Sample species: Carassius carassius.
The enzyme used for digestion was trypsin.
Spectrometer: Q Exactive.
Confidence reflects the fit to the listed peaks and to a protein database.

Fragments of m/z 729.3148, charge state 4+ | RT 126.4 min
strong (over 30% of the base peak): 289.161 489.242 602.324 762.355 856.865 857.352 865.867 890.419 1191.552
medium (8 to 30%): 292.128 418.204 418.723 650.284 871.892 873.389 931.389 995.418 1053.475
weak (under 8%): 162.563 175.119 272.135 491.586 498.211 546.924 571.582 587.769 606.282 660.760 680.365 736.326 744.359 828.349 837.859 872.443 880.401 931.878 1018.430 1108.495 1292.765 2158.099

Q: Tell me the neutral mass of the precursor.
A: That works out to 2913.230 Da: (m/z − 1.00728) × 4.

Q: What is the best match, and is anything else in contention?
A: N[+0.9840]HELHFTDLTFDDSGMYQC[+57.0215]IAENR, probability 95%

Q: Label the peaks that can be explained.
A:
175.119 y1
272.135 y2-NH3
289.161 y2
292.128 int(YQ)
418.204 y3
489.242 y4
498.211 b8^2+
602.324 y5
736.326 b12^2+
762.355 y6
828.349 b14-H2O^2+
856.865 b15-H2O^2+
857.352 b15-NH3^2+
865.867 b15^2+
873.389 y7-NH3
880.401 b7
890.419 y7
931.389 b16^2+
995.418 b8
1053.475 y8
1108.495 b9
1191.552 b10-H2O

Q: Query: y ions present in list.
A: y1, y2, y3, y4, y5, y6, y7 and y8.

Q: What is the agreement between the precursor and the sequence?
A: m/z calculated: 729.3156. Resulting error: -1.1 ppm.

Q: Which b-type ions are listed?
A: b7, b8, b9, b12, b15 and b16.